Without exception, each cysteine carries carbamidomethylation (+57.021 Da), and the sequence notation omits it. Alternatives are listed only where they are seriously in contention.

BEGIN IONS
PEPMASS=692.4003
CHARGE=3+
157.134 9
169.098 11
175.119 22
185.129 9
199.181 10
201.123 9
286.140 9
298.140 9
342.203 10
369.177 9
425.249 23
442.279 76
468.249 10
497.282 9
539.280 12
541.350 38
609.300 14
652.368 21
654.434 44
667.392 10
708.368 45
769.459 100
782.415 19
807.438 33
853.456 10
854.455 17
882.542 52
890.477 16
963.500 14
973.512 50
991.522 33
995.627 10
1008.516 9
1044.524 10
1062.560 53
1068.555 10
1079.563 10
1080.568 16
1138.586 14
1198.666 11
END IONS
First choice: VDVHSAVVTTALLDLVPGLR
P(correct): 99%
Molecular formula: C93H159N25O28
Matched intensity: 68%
Fragment ions: 175.119 = y1, 442.279 = y4, 541.350 = y5, 654.434 = y6, 769.459 = y7, 882.542 = y8, 995.627 = y9, 609.300 = b6, 708.368 = b7, 807.438 = b8, 1080.568 = b11, 425.249 = y4-NH3, 890.477 = b9-H2O, 991.522 = b10-H2O, 1062.560 = b11-H2O, 157.134 = internal-AL-CO, 185.129 = internal-AL, 201.123 = internal-VT, 342.203 = internal-LLD

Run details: Material from Streptomyces rimosus subsp. rimosus was analysed. Sample conditions: material: cells. Digestion enzyme: trypsin. Recorded on Q Exactive HF. Where isotope peaks gave a fragment's charge, it was converted to its singly charged m/z.